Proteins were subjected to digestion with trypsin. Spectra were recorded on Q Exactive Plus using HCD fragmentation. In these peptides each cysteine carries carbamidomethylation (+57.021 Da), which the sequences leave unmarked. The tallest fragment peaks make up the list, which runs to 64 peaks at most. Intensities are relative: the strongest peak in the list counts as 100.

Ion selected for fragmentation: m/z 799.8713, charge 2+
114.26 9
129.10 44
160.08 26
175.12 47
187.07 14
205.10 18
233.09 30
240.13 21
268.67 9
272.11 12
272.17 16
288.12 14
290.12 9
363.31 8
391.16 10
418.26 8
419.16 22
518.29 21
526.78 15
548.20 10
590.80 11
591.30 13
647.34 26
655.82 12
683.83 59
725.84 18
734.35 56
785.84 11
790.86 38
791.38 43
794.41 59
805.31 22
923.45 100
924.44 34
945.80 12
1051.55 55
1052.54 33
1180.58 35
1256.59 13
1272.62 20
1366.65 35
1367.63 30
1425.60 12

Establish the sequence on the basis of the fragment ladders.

For precursor m/z 799.8713 and charge 2+: neutral mass 1597.728 Da.

Stepping through the y ions from the C-terminus, beginning from water plus a proton (19.018):
y1 175.12: +156.10 = R
y ion 518.29: +343.17 = residues left unassigned
y ion 647.34: +129.05 = E
y ion 794.41: +147.07 = F
y ion 923.45: +129.04 = E
y ion 1051.55: +128.10 = K
y ion 1180.58: +129.03 = E
y ion 1366.65: +186.07 = a gap that fits W, or A + D, or E + G (order open)
From the final y ion to the full peptide (MH+): 232.09 = a gap that fits M + T (order open)

b fragments, read from the N-terminus, starting with one proton (1.007):
b2 233.09: +232.08 = a gap that fits M + T (order open)
b3 290.12: +57.03 = G
b4 419.16: +129.04 = E
b5 548.20: +129.04 = E

These singly charged ions give only part of the sequence: [gap 232.08]GEEKEFE[gap 343.17]R.

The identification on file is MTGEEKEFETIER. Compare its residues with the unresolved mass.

232.08 Da is MT, whose residues add up to 232.088.
343.17 Da is TIE, whose residues add up to 343.174.
Its calculated mass is 1597.729 Da, and the precursor gives 1597.728.

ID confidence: secure, 99%
Peaks accounted for: 175.12 -> y1 +R, 518.29 -> y4 +TIE, 647.34 -> y5 +E, 794.41 -> y6 +F, 923.45 -> y7 +E, 1051.55 -> y8 +K, 1180.58 -> y9 +E, 590.80 -> y9²⁺, 1366.65 -> y11 +GE, 683.83 -> y11²⁺, 734.35 -> y12²⁺ +T, 233.09 -> b2 +MT, 290.12 -> b3 +G, 419.16 -> b4 +E, 548.20 -> b5 +E, 725.84 -> y12-NH3²⁺, 272.11 -> b3-H2O, 205.10 -> a2, 391.16 -> a4, 790.86 -> p-H2O²⁺, 187.07 -> int GE, 288.12 -> int TGE